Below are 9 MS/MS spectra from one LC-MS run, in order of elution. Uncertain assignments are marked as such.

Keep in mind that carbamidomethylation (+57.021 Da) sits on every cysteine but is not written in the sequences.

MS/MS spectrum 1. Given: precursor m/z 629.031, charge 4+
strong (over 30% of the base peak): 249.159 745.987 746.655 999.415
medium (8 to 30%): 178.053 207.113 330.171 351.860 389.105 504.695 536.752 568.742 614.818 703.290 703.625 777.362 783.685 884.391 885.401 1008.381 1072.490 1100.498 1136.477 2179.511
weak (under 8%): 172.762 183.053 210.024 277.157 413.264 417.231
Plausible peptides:
1. YISFEERQWHHDCFNCRK isolated at M+1 | 90%
PTMs: only the fixed ones
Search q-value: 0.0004
Marked peaks:
y6	884.391
y7	999.415
y8	1136.477
y8++	568.742
y16+++	745.987
y17+++	783.685
b2	277.157
a2	249.159
y6 13C	885.401

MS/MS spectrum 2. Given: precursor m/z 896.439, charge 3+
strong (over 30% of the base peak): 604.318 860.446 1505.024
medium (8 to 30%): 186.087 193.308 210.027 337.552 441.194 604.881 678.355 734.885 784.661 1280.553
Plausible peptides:
1. NAAGNYYVNDKSTGSIVAQQPFGGAR isolated at M+2 | 55%
Marked peaks:
y6	604.318
y8	860.446
b2	186.087
b12-NH3	1280.553

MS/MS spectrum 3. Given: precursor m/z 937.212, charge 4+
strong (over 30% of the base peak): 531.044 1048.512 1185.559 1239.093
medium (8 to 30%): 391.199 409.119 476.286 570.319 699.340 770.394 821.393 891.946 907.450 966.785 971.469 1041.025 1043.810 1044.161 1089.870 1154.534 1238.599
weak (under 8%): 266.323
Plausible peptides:
1. LGYGLLSGEYSKPAPDPGEGSEPSSEPRGDQVGIAAR isolated at M+2 | 60%
Marked peaks:
y11++	570.319
y15++	770.394
y19++	971.469
y21++	1048.512
y21+++	699.340
y23++	1154.534
b4	391.199
b25++	1238.599
b25++ 13C	1239.093

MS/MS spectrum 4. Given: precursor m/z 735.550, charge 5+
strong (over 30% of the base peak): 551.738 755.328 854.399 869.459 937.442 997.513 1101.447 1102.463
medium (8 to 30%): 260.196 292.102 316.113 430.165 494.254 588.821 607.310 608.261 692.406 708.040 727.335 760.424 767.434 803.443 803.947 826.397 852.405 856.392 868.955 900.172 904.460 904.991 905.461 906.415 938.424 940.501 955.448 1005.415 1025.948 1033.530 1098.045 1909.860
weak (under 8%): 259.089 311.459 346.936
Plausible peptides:
1. SRCFGFVTYSSGEEADAAMAARPHVVDGTNVELK isolated at M+2 | 90%
PTMs: only the fixed ones
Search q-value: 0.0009
Marked peaks:
y2	260.196
y7	760.424
y15++	803.443
y16++	868.955
y17++	904.460
y19++	997.513
y26+++	906.415
b5	608.261
b6	755.328
b7	854.399
b8	955.448
b8-H2O	937.442
b8-NH3	938.424
a6	727.335
a7	826.397
int. GEE	316.113
y15++ 13C	803.947
y16++ 13C	869.459

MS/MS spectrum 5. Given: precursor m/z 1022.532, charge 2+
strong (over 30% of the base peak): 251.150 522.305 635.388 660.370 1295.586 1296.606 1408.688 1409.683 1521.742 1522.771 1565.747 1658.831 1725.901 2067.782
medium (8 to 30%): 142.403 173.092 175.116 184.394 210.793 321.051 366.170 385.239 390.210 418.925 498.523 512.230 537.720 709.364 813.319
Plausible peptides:
1. TAIVHLINYQDDAELATR isolated at M+1 | 90%
PTMs: none
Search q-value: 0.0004
Marked peaks:
y1	175.116
y6	660.370
y11	1295.586
y12	1408.688
y13	1521.742
y14	1658.831
b2	173.092
b4	385.239
b5	522.305
b6	635.388
b14-H2O	1565.747
int. HL	251.150
y12 13C	1409.683

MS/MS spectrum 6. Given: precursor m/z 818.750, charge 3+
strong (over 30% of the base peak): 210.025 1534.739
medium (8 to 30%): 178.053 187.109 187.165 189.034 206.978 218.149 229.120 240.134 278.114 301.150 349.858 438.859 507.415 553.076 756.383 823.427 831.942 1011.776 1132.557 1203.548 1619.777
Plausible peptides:
1. SVNYDLVKTGMLSDVDRLDNAK isolated at M+1 | 90%
PTMs: none
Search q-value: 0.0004
Marked peaks:
y2	218.149
y10	1132.557
y14	1534.739
y15++	831.942
y20+++	756.383
b2	187.109
b3	301.150
y15-NH3++	823.427

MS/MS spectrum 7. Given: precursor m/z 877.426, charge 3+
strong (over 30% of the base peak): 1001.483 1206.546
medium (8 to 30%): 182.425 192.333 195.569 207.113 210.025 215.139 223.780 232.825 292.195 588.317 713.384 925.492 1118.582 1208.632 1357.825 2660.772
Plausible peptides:
1. TLSAGQPSQVSFNFYPANMGNELR isolated at M+2 | 60%
Marked peaks:
y5	588.317
y9	1001.483
b2	215.139

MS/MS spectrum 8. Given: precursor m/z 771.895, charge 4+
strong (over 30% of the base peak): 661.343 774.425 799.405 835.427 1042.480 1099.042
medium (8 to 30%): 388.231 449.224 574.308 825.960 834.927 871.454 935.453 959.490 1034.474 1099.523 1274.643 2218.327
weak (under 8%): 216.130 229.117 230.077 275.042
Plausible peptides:
1. RYTLNVLEDLGHGEAANDDLIISWVNR isolated at M+1 | 90%
PTMs: none
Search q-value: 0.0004
Marked peaks:
y3	388.231
y4	574.308
y5	661.343
y6	774.425
b14++	799.405
b15++	834.927
b19++	1042.480
b20++	1099.042
int. DL	229.117
int. ND	230.077
b15++ 13C	835.427

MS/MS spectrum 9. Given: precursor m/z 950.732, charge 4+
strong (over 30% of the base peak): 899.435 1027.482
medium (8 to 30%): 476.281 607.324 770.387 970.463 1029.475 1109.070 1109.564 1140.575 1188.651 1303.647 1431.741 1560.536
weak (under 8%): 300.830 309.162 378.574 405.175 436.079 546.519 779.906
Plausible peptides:
1. NLM[+15.9949]FKDSAQKLVQLPTTTDSFLYLGAEYMSTIR isolated at M+2 | 45%
2. N[+0.9840]LM[+15.9949]FKDSAQKLVQLPTTTDSFLYLGAEYMSTIR isolated at M+1 | 35%
The extra dalton could be deamidation or an isotope peak.
Marked peaks (best match):
y4	476.281
y5	607.324
y6	770.387
y7	899.435
y8	970.463
y9	1027.482
y10	1140.575
y11	1303.647
b20-H2O++	1109.070
b20-NH3++	1109.564

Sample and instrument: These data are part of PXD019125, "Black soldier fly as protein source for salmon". This sample is of Salmo salar origin. The study tested how diets with graded levels of black soldier fly larvae meal or paste, replacing part of the protein of a fishmeal and plant protein control diet, affect gut health, immune response and the skin mucus proteome of pre-smolt Atlantic salmon. Seven diets (two controls, three larvae meal levels, two larvae paste levels) were fed to triplicate tanks for seven weeks, and skin mucus from three fish per diet was analysed by label-free proteomics. Experimental condition: material: skin mucus; time: 7 weeks of feeding. The protease used was trypsin. MS/MS on Q Exactive, fragmentation by HCD.